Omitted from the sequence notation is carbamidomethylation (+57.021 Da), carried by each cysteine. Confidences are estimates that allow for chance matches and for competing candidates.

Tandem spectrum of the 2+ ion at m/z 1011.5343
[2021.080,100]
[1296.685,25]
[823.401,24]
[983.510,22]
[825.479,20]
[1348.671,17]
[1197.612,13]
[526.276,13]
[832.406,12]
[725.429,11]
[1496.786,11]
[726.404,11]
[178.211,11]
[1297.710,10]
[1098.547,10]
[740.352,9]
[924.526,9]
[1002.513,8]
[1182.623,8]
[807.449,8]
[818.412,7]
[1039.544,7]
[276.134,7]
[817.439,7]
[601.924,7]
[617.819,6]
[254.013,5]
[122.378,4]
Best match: AFGLHSLVVDGHDVSELVK - almost certain, 99%
Modifications: none | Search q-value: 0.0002 | Observed mass: 2021.054 Da
Ion assignments:
mz,ion
983.510,y9
1098.547,y10
1197.612,y11
1296.685,y12
1496.786,y14
817.439,y15++
276.134,b3
526.276,b5
726.404,b7
924.526,b9
1039.544,b10
1348.671,b13
832.406,b16++
807.449,b8-H2O
823.401,b16-H2O++
1002.513,p-H2O++

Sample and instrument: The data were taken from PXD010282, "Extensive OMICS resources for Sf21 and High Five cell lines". Species in the dataset: Spodoptera frugiperda and Trichoplusia ni. Sample details: strain: High Five; material: cells; extract: tryptic peptides, high pH reversed-phase prefractionated; method: MaxQuant Andromeda peak list, HCD FTMS. The protein sample was treated with trypsin for digestion. Fragments with a clear isotope pattern were recalculated as singly charged ions.